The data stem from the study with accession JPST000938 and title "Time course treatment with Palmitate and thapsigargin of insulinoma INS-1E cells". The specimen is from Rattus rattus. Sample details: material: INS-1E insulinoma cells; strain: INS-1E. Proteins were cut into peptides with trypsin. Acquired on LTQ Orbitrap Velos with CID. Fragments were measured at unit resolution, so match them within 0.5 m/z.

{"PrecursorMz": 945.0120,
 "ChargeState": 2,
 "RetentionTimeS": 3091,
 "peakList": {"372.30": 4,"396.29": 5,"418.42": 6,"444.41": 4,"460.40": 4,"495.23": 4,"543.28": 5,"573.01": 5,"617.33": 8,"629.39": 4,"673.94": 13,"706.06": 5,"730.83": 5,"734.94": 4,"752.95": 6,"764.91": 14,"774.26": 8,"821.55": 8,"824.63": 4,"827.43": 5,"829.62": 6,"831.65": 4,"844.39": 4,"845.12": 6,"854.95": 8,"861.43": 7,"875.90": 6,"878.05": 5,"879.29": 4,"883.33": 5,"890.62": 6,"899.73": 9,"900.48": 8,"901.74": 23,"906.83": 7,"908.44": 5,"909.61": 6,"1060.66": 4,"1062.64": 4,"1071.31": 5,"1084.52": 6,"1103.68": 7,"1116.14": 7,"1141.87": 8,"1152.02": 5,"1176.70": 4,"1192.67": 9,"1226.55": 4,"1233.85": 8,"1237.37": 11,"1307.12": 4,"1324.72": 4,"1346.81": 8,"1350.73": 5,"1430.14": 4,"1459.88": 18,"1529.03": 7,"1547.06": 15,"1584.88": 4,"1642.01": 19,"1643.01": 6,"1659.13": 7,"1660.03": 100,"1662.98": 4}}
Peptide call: [iTRAQ8plex]-ILDTADENGLLSLPN - 99%
Mods: an iTRAQ 8-plex tag on the N-terminus; Elemental formula: C75[13C]7H137N20[15N]O29; Calculated monoisotopic mass: 1888.0096 Da; Mass error: -0.1 ppm; Cleavages seen: 8 of 14; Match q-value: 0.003; Order not fixed by the main ion series: L2-E7, P14-N15
Ion assignments: 418.42 is b1; 543.28 is y5; 1062.64 is b7; 1176.70 is b8; 1233.85 is b9; 1346.81 is b10; 1459.88 is b11; 1529.03 is b12-H2O; 1547.06 is b12; 1642.01 is b13-H2O; 1660.03 is b13